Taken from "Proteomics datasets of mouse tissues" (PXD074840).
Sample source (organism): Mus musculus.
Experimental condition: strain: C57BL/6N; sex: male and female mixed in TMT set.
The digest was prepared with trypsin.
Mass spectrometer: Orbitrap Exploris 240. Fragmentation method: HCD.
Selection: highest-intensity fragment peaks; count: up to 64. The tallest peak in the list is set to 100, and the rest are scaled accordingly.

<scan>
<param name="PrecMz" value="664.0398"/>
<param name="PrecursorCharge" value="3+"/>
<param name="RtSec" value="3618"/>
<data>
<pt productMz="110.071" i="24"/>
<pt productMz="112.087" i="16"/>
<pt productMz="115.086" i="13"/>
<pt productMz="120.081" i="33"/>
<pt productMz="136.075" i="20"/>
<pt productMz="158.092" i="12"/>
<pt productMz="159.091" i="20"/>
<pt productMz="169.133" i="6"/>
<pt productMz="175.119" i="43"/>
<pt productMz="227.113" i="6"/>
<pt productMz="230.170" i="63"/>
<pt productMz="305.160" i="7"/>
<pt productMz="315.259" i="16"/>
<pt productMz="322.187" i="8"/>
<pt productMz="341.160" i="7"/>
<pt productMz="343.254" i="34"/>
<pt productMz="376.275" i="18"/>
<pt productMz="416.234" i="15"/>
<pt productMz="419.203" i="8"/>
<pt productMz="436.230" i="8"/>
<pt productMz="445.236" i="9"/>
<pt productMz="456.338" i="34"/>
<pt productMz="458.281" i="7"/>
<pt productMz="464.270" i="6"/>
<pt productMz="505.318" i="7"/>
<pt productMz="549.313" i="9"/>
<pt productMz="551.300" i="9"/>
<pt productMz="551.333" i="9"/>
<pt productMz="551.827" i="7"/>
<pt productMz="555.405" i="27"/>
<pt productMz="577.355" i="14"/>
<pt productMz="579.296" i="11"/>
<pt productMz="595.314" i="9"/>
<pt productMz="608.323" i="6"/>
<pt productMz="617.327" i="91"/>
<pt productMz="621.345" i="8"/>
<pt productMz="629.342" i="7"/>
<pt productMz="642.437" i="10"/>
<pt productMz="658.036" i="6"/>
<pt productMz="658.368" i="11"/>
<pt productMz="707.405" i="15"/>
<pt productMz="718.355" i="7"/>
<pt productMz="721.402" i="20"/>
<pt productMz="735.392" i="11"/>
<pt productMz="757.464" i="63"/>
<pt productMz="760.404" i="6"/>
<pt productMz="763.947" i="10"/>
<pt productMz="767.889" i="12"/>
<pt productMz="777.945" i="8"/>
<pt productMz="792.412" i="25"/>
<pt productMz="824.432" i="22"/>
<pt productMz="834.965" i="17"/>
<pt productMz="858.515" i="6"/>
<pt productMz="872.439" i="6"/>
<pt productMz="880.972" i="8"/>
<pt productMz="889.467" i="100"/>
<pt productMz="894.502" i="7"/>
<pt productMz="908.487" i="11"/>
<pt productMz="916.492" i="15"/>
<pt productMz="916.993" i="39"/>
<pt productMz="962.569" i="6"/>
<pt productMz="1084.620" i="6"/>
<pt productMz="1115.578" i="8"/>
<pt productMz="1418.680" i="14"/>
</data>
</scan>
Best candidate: [TMT6plex]-LLVSDTSRPGWINFR
Match confidence: high
Modifications: a TMT 6/10/11-plex tag on the N-terminus
Molecular formula: C88[13C]4H145N24[15N]O24
Calculated monoisotopic mass: 1989.0999 Da
Matched intensity: 72%
Cleavages seen: 13 of 14
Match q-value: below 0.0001
From protein: Acyl-coenzyme A synthetase ACSM5, mitochondrial (Acsm5, Q8BGA8)
Protein positions: 189-203
Neutral mass: 1989.098 Da
Peak annotations: 112.087: imm R-NH3, 120.081: imm F, 158.092: y1-NH3, 159.091: imm W, 175.119: y1, 230.170: cleaved tag, 305.160: y2-NH3, 315.259: a1, 322.187: y2, 341.160: internal PGW, 343.254: b1, 419.203: y3-NH3, 436.230: y3, 445.236: y7(2+), 456.338: b2, 549.313: y4, 555.405: b3, 608.323: y10-H2O(2+), 617.327: y10(2+), 642.437: b4, 658.036: parent-H2O(3+), 658.368: parent-NH3(3+), 718.355: y12(2+), 721.402: b11(2+), 735.392: y5, 757.464: b5, 767.889: y13(2+), 777.945: b12(2+), 792.412: y6, 824.432: y14(2+), 834.965: b13(2+), 858.515: b6, 872.439: y7-NH3, 889.467: y7, 1084.620: b8-NH3, 1115.578: y9-NH3, 1418.680: y12-NH3